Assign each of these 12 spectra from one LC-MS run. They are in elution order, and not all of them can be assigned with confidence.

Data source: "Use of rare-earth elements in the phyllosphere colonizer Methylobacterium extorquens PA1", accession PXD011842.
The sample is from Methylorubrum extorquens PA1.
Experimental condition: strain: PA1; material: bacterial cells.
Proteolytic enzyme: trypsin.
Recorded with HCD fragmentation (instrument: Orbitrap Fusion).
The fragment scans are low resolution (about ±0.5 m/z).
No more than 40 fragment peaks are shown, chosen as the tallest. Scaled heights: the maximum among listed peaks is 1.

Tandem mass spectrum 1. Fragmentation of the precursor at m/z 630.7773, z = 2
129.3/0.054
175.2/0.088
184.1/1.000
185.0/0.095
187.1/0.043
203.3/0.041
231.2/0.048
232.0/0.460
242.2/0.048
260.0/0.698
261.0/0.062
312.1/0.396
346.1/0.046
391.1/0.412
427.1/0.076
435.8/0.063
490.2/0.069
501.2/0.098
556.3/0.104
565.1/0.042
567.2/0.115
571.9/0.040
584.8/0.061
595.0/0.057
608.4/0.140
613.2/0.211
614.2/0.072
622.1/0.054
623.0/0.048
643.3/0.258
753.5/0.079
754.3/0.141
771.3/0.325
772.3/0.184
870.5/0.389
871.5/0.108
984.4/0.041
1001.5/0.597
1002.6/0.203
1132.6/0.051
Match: [+57.0215]-AMMVQSEDHR (fairly high)
Modifications: carbamidomethylation on the N-terminus
Calculated monoisotopic mass: 1259.5387 Da
Share of listed intensity explained: 71%
From protein: Serine--glyoxylate aminotransferase (KEC54_10185, A0AAX3WMZ9)
Species: Methylorubrum extorquens
Residues the ladder does not order: none
Ion assignments: 175.2 y1 | 312.1 y2 | 427.1 y3 | 556.3 y4 | 643.3 y5 | 771.3 y6 | 870.5 y7 | 435.8 y7 2+ | 1001.5 y8 | 501.2 y8 2+ | 1132.6 y9 | 567.2 y9 2+ | 129.3 b1 | 260.0 b2 | 391.1 b3 | 490.2 b4 | 753.5 y6-H2O | 754.3 y6-NH3 | 984.4 y8-NH3 | 242.2 b2-H2O | 232.0 a2 | 772.3 y6 isotope | 871.5 y7 isotope | 1002.6 y8 isotope

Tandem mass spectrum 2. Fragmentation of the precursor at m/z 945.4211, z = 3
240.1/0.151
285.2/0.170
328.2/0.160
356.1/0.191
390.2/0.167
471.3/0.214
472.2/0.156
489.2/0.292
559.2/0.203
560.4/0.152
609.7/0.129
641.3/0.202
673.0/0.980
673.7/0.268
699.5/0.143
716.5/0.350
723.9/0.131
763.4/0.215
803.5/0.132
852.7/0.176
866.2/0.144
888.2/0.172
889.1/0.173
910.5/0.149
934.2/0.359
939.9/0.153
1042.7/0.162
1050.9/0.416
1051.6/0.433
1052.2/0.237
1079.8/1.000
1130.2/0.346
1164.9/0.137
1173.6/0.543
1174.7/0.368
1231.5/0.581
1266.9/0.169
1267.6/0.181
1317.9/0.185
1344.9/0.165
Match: no reliable match

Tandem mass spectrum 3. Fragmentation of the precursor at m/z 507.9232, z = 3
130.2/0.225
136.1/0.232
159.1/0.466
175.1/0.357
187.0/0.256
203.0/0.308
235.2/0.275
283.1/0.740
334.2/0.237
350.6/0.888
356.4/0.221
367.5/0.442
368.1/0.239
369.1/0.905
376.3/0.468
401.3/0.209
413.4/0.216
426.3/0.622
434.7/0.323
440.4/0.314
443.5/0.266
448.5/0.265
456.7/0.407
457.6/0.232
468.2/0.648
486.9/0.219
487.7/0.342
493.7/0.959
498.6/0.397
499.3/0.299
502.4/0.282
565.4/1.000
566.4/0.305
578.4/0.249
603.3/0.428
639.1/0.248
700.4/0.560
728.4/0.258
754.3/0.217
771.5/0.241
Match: [+43.0058]-SDGPKKDWPVHGR (medium) / SDGPKK[+43.0058]DWPVHGR (very low) / SDGPK[+43.0058]KDWPVHGR (very low)
The fragments leave the site open.
Ion assignments, taking the likeliest candidate: 175.1 y1 | 369.1 y3 | 468.2 y4 | 565.4 y5 | 376.3 y6 2+ | 639.1 y11 2+ | 426.3 y11 3+ | 771.5 b7 | 159.1 immonium W | 566.4 y5 isotope

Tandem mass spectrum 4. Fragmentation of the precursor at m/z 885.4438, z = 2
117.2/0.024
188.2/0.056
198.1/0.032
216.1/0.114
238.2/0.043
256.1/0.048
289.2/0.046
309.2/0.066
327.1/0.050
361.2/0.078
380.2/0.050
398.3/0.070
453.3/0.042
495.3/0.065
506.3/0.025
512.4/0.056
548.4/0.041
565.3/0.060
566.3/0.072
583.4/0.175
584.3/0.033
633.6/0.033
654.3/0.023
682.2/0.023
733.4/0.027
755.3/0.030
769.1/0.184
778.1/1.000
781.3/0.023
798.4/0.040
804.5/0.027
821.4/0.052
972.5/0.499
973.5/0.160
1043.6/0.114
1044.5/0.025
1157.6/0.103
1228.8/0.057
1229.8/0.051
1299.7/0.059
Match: [+57.0215]-SAPGTAANAPAATGSAGAAAK (very low)
Ion assignments: 289.2 y3 | 733.4 y9 | 972.5 y12 | 1043.6 y13 | 1157.6 y14 | 1228.8 y15 | 1299.7 y16 | 778.1 y19 2+ | 216.1 b2 | 798.4 b9 | 769.1 y19-H2O 2+ | 198.1 b2-H2O | 453.3 b5-H2O | 781.3 b9-NH3 | 117.2 a1 | 188.2 a2 | 973.5 y12 isotope | 1044.5 y13 isotope | 1229.8 y15 isotope

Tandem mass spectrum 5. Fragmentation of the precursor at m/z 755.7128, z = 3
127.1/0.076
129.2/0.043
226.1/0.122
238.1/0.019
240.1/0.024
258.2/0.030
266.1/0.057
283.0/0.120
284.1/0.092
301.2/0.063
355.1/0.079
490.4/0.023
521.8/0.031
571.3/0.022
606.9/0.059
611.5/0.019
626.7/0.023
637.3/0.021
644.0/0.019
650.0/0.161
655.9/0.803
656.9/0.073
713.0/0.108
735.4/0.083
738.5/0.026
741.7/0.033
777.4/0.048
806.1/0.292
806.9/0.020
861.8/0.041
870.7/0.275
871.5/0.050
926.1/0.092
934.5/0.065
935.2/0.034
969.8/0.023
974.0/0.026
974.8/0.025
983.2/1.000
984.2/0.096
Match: EK[+43.0058]PQEGEIVAVGPGARDEQGR (low) / [+43.0058]-EKPQEGEIVAVGPGARDEQGR (very low)
The fragments leave the site open.
Ion assignments, taking the likeliest candidate: 521.8 y10 2+ | 571.3 y11 2+ | 606.9 y12 2+ | 777.4 y15 2+ | 806.1 y16 2+ | 870.7 y17 2+ | 934.5 y18 2+ | 983.2 y19 2+ | 655.9 y19 3+ | 301.2 b2 | 974.0 y19-H2O 2+ | 283.0 b2-H2O | 637.3 b5-H2O | 650.0 y19-H2O 3+ or y19-NH3 3+ | 713.0 y14 2+ or y20 3+

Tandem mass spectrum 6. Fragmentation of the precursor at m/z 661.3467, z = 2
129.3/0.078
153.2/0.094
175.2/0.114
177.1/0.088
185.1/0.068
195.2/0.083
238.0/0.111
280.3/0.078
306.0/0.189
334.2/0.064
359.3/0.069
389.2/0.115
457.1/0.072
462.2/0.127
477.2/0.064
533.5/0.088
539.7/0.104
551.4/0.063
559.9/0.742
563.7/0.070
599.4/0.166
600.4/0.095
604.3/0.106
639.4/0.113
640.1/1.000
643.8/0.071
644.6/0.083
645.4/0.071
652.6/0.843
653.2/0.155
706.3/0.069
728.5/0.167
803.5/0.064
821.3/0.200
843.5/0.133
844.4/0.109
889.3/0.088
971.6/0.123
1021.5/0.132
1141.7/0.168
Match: [+43.0058]-HGLQDEPITIR (fairly high)
Modifications: carbamylation on the N-terminus
Calculated monoisotopic mass: 1320.6786 Da
Share of listed intensity explained: 40%
From protein: Sulfite reductase [NADPH] hemoprotein beta-component (cysI, A9W4X6)
Species: Methylorubrum extorquens
Residues the ladder does not order: P7-I8, T9-I10
Ion assignments: 175.2 y1 | 389.2 y3 | 599.4 y5 | 728.5 y6 | 843.5 y7 | 971.6 y8 | 1141.7 y10 | 238.0 b2 | 477.2 y8-H2O 2+ | 334.2 b3-NH3 | 462.2 b4-NH3 | 706.3 b6-NH3 | 803.5 b7-NH3 | 153.2 a1 | 652.6 precursor-H2O 2+ | 653.2 precursor-NH3 2+

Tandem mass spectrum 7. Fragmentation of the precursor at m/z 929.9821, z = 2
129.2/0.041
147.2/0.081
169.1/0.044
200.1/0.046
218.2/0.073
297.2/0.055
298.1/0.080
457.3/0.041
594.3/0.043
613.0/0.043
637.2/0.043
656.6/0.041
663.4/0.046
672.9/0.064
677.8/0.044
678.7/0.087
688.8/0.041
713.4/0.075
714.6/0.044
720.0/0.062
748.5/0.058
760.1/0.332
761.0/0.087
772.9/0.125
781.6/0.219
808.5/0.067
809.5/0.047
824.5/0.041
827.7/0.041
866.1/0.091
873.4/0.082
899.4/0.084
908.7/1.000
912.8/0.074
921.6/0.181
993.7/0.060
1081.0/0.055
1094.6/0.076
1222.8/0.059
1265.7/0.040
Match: APEPAQK[+43.0058]TEFETAVVAK (low) / [+43.0058]-APEPAQKTEFETAVVAK (very low)
The fragments leave the site open.
Ion assignments, taking the likeliest candidate: 147.2 y1 | 218.2 y2 | 993.7 y9 | 1094.6 y10 | 1265.7 y11 | 781.6 y14 2+ | 169.1 b2 | 298.1 b3 | 594.3 b6 | 129.2 y1-H2O | 200.1 y2-H2O | 748.5 b7-NH3

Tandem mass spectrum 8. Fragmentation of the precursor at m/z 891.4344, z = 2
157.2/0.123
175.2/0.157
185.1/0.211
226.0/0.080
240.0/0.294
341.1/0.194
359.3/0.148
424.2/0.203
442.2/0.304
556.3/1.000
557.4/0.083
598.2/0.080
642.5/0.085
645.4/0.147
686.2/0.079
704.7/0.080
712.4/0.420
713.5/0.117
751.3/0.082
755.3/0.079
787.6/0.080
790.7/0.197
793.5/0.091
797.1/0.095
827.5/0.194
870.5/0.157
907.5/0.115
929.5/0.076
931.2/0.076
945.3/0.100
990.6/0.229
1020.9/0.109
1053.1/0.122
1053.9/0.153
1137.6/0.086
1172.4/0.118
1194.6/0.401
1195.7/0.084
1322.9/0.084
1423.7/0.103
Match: [+43.0058]-TLTTQGFYDGVPFHR (fairly high)
Modifications: carbamylation on the N-terminus
Calculated monoisotopic mass: 1780.8533 Da
Share of listed intensity explained: 61%
From protein: Peptidyl-prolyl cis-trans isomerase (ppiB, A0A1S1P3R2)
Species: Methylorubrum extorquens
Residues the ladder does not order: T1-T3, G10-V11, P12-H14
Ion assignments: 175.2 y1 | 556.3 y4 | 712.4 y6 | 827.5 y7 | 990.6 y8 | 1137.6 y9 | 1194.6 y10 | 598.2 y10 2+ | 1322.9 y11 | 1423.7 y12 | 359.3 b3 | 645.4 b6 | 157.2 y1-H2O | 240.0 b2-H2O | 442.2 b4-H2O | 557.4 y4 isotope | 713.5 y6 isotope | 1195.7 y10 isotope

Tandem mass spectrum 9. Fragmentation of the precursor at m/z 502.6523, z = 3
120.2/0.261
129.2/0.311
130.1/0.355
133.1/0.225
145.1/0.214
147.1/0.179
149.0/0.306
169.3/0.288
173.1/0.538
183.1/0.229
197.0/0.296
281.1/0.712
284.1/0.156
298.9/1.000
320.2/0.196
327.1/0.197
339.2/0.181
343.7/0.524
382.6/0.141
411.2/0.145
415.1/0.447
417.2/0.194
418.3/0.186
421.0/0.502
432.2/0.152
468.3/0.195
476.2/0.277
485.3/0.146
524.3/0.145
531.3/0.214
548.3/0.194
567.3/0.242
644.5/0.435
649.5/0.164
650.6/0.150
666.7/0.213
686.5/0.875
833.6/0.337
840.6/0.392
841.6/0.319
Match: K[+43.0058]PIQGVPVLLGITK (low) / [+43.0058]-KPIQGVPVLLGITK (very low)
The fragments leave the site open.
Ion assignments, taking the likeliest candidate: 147.1 y1 | 418.3 y4 | 531.3 y5 | 644.5 y6 | 840.6 y8 | 421.0 y8 2+ | 567.3 b5 | 432.2 b8 2+ | 129.2 y1-H2O | 130.1 y1-NH3 | 649.5 b6-NH3

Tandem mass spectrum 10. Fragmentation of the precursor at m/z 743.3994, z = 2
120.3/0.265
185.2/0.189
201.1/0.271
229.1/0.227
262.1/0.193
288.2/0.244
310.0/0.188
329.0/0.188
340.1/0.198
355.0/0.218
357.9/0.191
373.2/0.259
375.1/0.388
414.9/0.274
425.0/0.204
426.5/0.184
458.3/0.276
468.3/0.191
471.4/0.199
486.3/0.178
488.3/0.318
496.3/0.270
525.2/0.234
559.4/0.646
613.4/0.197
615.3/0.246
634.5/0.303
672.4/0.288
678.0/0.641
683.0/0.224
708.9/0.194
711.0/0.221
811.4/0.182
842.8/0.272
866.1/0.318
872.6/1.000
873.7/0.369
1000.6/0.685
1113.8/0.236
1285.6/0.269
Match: AEGDLQQ[+0.9840]ALAILSR (fairly high) / AEGDLQ[+0.9840]QALAILSR (very low)
The fragments leave the site open.
Modifications: deamidation on Q7
Calculated monoisotopic mass: 1484.7835 Da
Share of listed intensity explained: 54%
Residues the ladder does not order: A1-E2, Q7-A8, S13-R14
Ion assignments, taking the likeliest candidate: 262.1 y2 | 375.1 y3 | 488.3 y4 | 559.4 y5 | 672.4 y6 | 872.6 y8 | 1000.6 y9 | 1113.8 y10 | 615.3 y11 2+ | 1285.6 y12 | 201.1 b2 | 373.2 b4 | 486.3 b5 | 471.4 y4-NH3 | 634.5 y12-H2O 2+ | 468.3 b5-H2O | 458.3 a5 | 873.7 y8 isotope

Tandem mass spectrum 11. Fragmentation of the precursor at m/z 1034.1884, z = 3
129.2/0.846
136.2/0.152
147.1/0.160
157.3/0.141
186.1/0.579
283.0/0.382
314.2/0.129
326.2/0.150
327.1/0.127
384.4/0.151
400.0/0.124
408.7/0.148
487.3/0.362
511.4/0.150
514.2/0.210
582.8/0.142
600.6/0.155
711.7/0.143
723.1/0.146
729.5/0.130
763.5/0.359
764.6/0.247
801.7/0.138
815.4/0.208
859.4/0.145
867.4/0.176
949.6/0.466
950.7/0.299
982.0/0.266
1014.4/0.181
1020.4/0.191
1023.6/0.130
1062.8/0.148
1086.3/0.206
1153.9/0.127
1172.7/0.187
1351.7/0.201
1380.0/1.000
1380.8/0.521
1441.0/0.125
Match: no peptide assigned

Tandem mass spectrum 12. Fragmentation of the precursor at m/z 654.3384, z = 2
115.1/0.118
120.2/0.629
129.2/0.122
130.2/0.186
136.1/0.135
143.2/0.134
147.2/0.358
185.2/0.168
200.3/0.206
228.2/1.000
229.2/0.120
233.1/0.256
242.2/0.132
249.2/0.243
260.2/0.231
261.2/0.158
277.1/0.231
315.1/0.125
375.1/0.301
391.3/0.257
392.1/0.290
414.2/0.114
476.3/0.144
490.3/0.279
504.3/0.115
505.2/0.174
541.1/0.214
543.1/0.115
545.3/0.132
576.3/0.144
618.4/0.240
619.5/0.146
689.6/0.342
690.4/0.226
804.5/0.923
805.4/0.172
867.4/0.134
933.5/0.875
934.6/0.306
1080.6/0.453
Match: [+43.0058]-ALFEDAQVMLK (fairly high)
Modifications: carbamylation on the N-terminus
Calculated monoisotopic mass: 1306.6591 Da
Share of listed intensity explained: 71%
Residues the ladder does not order: none
Ion assignments: 147.2 y1 | 260.2 y2 | 391.3 y3 | 490.3 y4 | 618.4 y5 | 689.6 y6 | 804.5 y7 | 933.5 y8 | 1080.6 y9 | 541.1 y9 2+ | 115.1 b1 | 228.2 b2 | 375.1 b3 | 504.3 b4 | 129.2 y1-H2O | 130.2 y1-NH3 | 242.2 y2-H2O | 200.3 a2 | 476.3 a4 | 120.2 immonium F | 805.4 y7 isotope | 934.6 y8 isotope